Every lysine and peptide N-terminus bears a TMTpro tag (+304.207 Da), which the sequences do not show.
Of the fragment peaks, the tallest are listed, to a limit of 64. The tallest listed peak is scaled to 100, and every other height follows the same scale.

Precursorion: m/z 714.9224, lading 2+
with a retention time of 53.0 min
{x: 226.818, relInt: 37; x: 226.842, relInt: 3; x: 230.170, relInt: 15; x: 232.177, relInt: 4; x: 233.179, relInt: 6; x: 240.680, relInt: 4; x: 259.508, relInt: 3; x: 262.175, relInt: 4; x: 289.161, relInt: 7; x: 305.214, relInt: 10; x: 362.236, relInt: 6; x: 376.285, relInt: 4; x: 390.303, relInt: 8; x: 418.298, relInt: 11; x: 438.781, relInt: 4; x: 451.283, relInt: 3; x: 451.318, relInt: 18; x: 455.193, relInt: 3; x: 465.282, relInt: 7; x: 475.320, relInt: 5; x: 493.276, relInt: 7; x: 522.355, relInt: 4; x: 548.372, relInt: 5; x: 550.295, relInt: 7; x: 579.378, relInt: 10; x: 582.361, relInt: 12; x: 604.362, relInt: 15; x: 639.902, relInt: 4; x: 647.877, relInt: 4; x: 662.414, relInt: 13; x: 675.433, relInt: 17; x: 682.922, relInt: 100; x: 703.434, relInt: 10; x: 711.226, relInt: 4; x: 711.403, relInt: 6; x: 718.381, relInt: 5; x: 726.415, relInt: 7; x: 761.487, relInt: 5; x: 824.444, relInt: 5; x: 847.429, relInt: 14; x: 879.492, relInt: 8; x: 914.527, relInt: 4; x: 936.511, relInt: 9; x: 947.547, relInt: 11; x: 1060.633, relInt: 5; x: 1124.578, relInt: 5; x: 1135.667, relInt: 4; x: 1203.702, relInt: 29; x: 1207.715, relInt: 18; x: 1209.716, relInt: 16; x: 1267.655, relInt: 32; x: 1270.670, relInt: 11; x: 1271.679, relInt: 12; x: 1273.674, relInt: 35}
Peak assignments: {"451.318": "y1", "522.355": "y2", "579.378": "y3", "726.415": "y4", "418.298": "b1", "475.320": "b2", "604.362": "b3", "703.434": "b4", "662.414": "y4-CH4SO", "761.487": "y5-CH4SO", "936.511": "y6-H2O", "947.547": "y7-CH4SO", "914.527": "b7-CH4SO", "390.303": "a1", "675.433": "a4", "682.922": "precursor-CH4SO(2+)", "305.214": "intact tag"}
Sequence: LGEVM[Oxidation]GAK [0.99]
Modified residues: oxidation on M5 | Chemical formula: C50[13C]14H111N11[15N]4O18S | Backbone bonds with an ion: 7 of 7 | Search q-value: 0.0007 | Species: Bdellovibrio bacteriovorus | Stretches of unproven order: none
Likely also present: GMGPAEMK, charge 2, m/z 714.89; its peaks: b2 493.276, b3 550.295, y2 582.361, y3 711.403, b6 847.429, y5 879.492

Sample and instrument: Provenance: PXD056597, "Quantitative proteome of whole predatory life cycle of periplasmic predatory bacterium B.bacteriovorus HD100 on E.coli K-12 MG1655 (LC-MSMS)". The sample was obtained from Bdellovibrio bacteriovorus HD100. Sample details: strain: HD100 and K-12 MG1655; material: cell pellet; genotype: wild type; medium: Ca/HEPES buffer. The digesting enzyme was trypsin. Instrument | Orbitrap Fusion Lumos.